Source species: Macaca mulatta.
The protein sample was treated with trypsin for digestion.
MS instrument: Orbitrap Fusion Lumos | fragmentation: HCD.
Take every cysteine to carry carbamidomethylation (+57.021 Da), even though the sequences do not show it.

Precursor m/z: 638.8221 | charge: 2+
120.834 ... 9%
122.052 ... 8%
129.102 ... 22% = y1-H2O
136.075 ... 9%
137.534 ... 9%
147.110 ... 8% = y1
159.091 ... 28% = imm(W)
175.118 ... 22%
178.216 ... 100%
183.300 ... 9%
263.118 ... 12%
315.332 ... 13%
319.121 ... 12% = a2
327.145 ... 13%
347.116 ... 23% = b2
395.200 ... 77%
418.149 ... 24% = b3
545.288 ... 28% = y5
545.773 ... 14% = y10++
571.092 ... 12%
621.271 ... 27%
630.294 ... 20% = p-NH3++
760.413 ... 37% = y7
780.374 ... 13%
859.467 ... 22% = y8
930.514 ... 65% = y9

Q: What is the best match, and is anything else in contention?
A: WCAVSKPEATK (confidence 0.99)

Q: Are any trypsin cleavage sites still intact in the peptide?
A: Count: 0.